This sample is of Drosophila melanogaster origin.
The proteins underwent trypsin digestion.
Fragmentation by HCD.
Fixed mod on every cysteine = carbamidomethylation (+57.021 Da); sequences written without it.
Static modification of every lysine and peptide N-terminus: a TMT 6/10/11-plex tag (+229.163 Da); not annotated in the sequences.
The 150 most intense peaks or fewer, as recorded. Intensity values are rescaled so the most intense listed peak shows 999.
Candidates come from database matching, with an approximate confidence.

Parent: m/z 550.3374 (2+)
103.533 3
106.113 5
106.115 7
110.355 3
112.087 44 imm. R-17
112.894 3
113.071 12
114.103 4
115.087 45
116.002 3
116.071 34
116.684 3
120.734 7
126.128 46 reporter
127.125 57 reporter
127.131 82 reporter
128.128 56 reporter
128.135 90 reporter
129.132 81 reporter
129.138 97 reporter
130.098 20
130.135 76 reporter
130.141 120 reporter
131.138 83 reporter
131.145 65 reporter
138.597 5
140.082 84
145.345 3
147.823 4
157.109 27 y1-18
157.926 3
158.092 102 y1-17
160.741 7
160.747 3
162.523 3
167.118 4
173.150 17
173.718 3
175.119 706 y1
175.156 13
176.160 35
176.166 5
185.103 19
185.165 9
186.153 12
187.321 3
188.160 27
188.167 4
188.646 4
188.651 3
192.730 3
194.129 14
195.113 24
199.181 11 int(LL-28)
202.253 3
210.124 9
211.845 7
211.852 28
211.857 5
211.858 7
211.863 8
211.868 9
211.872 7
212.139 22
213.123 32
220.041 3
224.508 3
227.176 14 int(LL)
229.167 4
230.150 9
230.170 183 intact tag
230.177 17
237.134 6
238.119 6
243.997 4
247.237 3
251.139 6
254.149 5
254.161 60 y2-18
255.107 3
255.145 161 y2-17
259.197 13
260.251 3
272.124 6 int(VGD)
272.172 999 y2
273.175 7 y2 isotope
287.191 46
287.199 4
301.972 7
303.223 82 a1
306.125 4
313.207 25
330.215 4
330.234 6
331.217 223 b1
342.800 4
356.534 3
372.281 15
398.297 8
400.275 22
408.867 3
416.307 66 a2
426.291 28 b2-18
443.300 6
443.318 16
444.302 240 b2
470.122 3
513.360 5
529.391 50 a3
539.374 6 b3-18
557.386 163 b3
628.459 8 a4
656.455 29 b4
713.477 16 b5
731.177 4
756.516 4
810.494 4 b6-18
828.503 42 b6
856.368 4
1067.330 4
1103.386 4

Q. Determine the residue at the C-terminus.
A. The residue is arginine (R).

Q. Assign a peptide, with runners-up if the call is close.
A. TLLVGDPR (firm, 99%)

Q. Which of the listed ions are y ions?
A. y1 and y2.

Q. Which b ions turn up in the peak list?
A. b1, b2, b3, b4, b5 and b6.

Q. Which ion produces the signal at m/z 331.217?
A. m/z 331.217, ion b1, the first residue (T), charge 1+.